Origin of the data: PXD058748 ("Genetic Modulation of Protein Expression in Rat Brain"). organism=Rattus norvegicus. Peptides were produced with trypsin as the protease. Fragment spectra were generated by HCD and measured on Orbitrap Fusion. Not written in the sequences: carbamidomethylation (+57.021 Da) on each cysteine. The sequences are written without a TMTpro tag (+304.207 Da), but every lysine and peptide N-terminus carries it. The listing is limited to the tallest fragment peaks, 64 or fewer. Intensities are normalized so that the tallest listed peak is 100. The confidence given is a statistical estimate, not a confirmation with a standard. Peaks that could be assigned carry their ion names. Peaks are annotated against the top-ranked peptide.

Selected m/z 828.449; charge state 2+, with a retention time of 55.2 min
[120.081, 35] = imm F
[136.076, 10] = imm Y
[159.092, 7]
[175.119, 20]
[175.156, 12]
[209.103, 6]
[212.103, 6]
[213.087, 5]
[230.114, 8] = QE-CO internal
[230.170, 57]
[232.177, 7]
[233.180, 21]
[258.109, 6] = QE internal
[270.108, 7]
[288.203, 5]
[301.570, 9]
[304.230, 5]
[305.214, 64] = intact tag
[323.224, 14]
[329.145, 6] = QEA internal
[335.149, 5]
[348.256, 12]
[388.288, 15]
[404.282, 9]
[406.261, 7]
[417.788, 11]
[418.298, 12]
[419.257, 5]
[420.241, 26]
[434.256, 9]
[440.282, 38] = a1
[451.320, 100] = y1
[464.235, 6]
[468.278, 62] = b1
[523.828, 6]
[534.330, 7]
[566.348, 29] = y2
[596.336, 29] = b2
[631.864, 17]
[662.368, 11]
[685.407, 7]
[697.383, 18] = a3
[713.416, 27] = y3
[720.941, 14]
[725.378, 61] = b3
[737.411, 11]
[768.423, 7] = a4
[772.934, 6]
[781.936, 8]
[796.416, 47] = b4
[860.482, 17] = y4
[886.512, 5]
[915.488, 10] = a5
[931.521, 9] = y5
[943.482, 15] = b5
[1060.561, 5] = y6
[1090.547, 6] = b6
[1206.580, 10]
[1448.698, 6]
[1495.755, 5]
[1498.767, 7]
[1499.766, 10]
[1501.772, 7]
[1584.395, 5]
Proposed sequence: YQEAFFDK (very high)
Calculated monoisotopic mass: 1654.8852 Da; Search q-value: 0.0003; Measured neutral mass: 1654.883 Da